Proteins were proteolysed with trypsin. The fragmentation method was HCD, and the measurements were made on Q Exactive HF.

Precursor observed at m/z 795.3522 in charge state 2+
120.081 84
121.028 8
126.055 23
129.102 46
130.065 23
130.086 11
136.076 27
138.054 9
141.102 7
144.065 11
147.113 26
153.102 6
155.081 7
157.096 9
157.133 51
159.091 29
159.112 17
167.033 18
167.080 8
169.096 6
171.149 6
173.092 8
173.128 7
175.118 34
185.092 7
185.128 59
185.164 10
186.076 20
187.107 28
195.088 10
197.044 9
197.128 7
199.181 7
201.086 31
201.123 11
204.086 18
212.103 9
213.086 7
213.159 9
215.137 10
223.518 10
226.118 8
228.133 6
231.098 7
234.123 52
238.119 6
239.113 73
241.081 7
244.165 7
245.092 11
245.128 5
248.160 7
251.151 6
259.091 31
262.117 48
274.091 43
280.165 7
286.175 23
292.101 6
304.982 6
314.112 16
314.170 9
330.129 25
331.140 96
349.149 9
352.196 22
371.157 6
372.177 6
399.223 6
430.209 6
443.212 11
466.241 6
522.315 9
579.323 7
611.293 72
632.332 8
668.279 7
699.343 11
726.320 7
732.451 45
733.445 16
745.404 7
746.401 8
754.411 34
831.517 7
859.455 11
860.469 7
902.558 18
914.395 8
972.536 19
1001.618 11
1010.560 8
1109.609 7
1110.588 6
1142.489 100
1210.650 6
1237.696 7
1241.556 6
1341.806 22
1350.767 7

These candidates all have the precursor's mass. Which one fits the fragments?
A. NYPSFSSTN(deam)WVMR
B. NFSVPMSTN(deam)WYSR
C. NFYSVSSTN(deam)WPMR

Candidate B: NFSVPMSTN(deam)WYSR. Count the b and y ions that match: 1 for A, 8 for B and 3 for C.

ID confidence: near certain
Interpreted peaks:
- y9, 1142.489
- b3-H2O, 331.140
- imm(F), 120.081
- y4, 611.293
- a2, 234.123
- b2, 262.117
- y1, 175.118
- imm(W), 159.091
- imm(Y), 136.076
- b2-NH3, 245.092
- b3, 349.149
- y7, 914.395
- y5, 726.320
- b4-H2O, 430.209
- y10, 1241.556